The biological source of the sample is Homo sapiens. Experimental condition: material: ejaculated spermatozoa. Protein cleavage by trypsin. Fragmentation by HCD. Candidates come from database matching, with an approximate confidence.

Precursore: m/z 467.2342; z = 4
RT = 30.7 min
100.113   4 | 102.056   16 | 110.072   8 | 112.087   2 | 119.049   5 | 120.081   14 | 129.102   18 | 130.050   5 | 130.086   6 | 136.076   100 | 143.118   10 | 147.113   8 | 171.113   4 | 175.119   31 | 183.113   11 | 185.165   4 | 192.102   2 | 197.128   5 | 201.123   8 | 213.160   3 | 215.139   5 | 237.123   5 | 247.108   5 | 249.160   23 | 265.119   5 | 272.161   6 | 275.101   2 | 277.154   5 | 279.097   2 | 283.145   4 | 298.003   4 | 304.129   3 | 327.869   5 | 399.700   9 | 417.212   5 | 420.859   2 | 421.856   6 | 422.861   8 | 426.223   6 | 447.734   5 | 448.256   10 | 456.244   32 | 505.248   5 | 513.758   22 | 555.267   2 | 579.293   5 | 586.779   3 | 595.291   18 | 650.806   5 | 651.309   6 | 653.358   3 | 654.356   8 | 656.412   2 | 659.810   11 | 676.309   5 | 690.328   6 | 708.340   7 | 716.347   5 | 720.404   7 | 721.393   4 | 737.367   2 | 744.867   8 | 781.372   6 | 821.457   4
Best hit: LYTGLEYDLSRENHR
Reliability: very strong, 99%
Modified residues: none
Chemical formula: C81H124N24O27
Calculated monoisotopic mass: 1864.9068 Da
Protein: Proteasome activator complex subunit 4 (PSME4, Q14997)
Taxon: Homo sapiens
Order not shown by the fragments: L1-Y2, S10-R11, N13-H14
Peak annotations:
102.056	imm(E)
110.072	imm(H)
112.087	imm(R-17)
136.076	imm(Y)
143.118	internal GL-28
171.113	internal GL
175.119	y1
183.113	internal LS-18
201.123	internal LS
237.123	internal YT-28
247.108	internal YT-18
249.160	a2
265.119	internal YT
272.161	internal TGL
277.154	b2
279.097	internal YD
399.700	y6^2+
417.212	b4-18
426.223	y3
447.734	y7-17^2+
456.244	y7^2+
505.248	y8-17^2+
513.758	y8^2+
555.267	y4
586.779	y9-17^2+
595.291	y9^2+
650.806	y10-18^2+
651.309	y10-17^2+
659.810	y10^2+
716.347	y11^2+
744.867	y12^2+
781.372	y6-17